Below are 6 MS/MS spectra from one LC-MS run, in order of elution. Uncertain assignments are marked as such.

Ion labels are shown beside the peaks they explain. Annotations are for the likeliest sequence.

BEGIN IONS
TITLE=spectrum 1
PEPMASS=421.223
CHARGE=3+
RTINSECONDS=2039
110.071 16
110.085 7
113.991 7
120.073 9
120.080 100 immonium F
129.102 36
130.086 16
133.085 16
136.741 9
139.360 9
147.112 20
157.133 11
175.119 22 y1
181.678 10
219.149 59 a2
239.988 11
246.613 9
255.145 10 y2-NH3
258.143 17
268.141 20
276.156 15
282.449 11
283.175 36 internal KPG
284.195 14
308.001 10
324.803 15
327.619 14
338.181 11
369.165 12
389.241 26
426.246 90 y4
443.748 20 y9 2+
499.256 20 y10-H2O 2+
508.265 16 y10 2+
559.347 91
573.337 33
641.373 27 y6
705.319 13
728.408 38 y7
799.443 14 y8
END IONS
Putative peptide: FVESASSKPGPR
Chance of being right: 0.98
Other contenders: none
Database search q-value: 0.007; Measured neutral mass: 1260.647 Da

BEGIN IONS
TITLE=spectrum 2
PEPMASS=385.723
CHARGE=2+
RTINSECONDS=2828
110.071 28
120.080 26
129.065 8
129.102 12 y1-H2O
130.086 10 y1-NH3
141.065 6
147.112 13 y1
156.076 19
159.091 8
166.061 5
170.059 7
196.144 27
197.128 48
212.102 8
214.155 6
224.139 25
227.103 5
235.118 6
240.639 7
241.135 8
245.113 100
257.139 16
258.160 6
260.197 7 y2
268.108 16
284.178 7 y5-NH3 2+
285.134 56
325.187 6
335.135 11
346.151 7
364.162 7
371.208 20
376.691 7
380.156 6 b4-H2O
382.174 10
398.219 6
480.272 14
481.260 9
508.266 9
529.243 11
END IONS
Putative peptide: EGPNLLK
Chance of being right: 0.50
Other contenders: none
Measured neutral mass: 769.431 Da

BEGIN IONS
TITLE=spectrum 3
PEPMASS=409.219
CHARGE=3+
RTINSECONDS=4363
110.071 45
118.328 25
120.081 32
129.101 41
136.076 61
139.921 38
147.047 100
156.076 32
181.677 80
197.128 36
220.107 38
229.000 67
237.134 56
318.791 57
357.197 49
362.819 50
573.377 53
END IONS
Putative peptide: none found
Measured neutral mass: 1224.635 Da

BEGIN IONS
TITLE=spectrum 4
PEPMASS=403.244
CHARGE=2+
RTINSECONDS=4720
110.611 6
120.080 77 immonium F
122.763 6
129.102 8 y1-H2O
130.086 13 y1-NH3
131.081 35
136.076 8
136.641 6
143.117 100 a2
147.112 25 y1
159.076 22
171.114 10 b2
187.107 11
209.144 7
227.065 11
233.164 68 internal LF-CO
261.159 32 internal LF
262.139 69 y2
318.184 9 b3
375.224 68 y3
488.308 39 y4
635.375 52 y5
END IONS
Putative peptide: GLFIIDK
Chance of being right: 0.85
Other contenders: none
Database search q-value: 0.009; Measured neutral mass: 804.473 Da

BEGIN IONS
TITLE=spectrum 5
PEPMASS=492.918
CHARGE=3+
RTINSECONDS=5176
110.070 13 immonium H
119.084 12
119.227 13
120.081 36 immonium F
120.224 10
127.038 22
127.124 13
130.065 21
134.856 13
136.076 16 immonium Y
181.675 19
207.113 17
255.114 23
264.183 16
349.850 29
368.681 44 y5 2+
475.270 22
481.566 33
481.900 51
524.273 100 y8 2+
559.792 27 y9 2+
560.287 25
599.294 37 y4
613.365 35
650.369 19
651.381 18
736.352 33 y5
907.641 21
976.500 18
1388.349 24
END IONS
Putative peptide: NPFAPTLHFNYR
Chance of being right: 0.85
Other contenders: none
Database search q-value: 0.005; Measured neutral mass: 1475.732 Da

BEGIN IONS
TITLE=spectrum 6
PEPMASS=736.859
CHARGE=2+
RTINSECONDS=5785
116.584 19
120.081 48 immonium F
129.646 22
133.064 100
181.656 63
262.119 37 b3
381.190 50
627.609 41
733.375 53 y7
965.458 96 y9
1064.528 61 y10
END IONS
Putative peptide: GFGFVTMGSIEEAK
Chance of being right: 0.90
Other contenders: none
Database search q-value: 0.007; Measured neutral mass: 1471.703 Da

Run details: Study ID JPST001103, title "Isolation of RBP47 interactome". The sample comes from Arabidopsis thaliana. Conditions of this sample: material: leaf; extract: anti-GFP immunoprecipitate, on-bead tryptic digest. Protein cleavage by trypsin. Spectra from LTQ Orbitrap.